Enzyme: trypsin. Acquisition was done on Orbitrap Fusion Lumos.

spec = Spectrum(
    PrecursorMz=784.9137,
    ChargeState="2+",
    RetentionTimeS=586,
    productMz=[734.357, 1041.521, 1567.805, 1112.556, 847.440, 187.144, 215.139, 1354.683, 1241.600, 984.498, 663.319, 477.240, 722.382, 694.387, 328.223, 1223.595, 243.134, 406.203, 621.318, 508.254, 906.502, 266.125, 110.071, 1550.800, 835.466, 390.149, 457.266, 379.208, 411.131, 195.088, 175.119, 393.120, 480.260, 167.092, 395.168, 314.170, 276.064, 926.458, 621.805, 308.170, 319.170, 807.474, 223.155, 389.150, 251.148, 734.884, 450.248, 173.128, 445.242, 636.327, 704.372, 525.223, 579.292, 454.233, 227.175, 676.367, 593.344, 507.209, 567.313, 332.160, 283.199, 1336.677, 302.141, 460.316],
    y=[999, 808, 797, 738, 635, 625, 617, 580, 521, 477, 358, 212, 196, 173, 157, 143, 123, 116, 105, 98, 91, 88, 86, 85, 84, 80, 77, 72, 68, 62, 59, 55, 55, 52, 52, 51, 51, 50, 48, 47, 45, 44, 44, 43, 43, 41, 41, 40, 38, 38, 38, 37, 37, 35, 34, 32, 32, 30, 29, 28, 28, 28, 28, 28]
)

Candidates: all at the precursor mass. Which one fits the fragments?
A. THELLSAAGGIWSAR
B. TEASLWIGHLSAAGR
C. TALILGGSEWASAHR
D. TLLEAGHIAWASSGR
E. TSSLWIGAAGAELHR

D (TLLEAGHIAWASSGR). b and y ion matches: 1 for A, 1 for B, 1 for C, 18 for D and 1 for E.

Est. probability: 99%
What each peak is: 175.12 (y1) | 319.17 (y3) | 406.20 (y4) | 477.24 (y5) | 663.32 (y6) | 734.36 (y7) | 847.44 (y8) | 984.50 (y9) | 1041.52 (y10) | 1112.56 (y11) | 1241.60 (y12) | 1354.68 (y13) | 215.14 (b2) | 328.22 (b3) | 457.27 (b4) | 722.38 (b7) | 835.47 (b8) | 906.50 (b9) | 1223.60 (y12-H2O) | 1336.68 (y13-H2O) | 567.31 (b6-H2O) | 704.37 (b7-H2O) | 187.14 (a2) | 694.39 (a7) | 807.47 (a8) | 167.09 (internal GH-CO) | 195.09 (internal GH) | 223.16 (internal HI-CO) | 227.18 (internal LL) | 243.13 (internal LE) | 251.15 (internal HI) | 266.13 (internal AGH) | 308.17 (internal GHI) | 314.17 (internal LEA) | 379.21 (internal AGHI) | 395.17 (internal EAGH) | 110.07 (H immonium)